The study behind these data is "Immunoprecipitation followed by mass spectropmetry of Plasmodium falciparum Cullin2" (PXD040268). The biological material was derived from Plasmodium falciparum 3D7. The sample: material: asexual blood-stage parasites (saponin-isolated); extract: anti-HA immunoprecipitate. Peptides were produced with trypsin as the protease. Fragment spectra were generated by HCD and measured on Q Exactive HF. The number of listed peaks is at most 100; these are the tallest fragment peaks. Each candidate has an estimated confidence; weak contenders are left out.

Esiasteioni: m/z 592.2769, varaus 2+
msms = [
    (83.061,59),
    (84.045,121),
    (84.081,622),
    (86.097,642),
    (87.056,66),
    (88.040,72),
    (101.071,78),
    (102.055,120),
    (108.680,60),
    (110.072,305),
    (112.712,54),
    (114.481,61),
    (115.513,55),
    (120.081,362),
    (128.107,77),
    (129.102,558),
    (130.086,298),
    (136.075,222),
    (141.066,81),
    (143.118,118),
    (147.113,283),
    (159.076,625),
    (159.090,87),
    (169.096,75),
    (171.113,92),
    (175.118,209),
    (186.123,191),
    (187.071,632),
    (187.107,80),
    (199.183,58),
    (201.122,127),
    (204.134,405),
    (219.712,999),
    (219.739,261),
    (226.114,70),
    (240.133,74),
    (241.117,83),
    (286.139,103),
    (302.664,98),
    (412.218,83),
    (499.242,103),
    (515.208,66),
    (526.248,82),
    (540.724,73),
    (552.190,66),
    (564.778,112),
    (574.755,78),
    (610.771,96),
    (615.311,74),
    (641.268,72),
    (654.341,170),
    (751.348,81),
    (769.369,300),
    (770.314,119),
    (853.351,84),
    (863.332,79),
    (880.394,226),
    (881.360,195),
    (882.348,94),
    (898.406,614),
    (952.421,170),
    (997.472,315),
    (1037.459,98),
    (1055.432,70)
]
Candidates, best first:
- DAVEDLESVGK, carrying a sodium ion in place of a proton (+21.982 Da) at an undetermined site, high, 90%
Species: Homo sapiens
Identified fragments: 84.045 is E-H2O immonium, 84.081 is K-NH3 immonium, 86.097 is L/I immonium, 88.040 is a1, 102.055 is E immonium, 129.102 is y1-H2O, 130.086 is y1-NH3, 143.118 is internal-AV-CO, 147.113 is y1, 159.076 is a2, 171.113 is internal-AV, 186.123 is y2-H2O, 187.071 is b2, 187.107 is y2-NH3, 204.134 is y2, 286.139 is b3, 499.242 is y9++, 526.248 is y10-NH3++, 654.341 is y6, 751.348 is y7-H2O, 769.369 is y7, 853.351 is a8, 863.332 is b8-H2O, 880.394 is y8-H2O, 881.360 is b8, 898.406 is y8, 997.472 is y9